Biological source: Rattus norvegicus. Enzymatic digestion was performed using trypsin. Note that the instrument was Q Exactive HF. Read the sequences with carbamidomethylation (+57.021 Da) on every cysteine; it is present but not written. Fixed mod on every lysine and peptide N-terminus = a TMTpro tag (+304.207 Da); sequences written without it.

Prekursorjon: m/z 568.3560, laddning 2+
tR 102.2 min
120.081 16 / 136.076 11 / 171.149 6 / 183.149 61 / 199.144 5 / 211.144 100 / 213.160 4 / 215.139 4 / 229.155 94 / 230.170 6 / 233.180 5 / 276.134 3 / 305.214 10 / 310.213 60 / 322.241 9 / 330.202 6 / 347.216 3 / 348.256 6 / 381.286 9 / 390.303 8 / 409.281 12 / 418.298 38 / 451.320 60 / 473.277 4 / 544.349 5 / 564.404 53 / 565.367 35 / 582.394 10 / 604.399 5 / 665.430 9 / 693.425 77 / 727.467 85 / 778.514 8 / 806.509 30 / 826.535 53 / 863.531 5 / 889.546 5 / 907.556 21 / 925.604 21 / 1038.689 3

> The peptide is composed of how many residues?
8 residues long.

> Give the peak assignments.
120.08 (imm. F); 211.14 (y2-H2O); 229.16 (y2); 276.13 (int FGA); 305.21 (cleaved tag); 330.20 (y3); 390.30 (a1); 418.30 (b1); 565.37 (b2); 665.43 (a4); 693.43 (b4); 778.51 (a5); 806.51 (b5); 889.55 (b6-H2O); 907.56 (b6)

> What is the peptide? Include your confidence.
{"LFGALTPL": 0.98}

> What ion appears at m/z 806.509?
For m/z 806.509, the assignment is b5: the first 5 residues (LFGAL), charge 1+.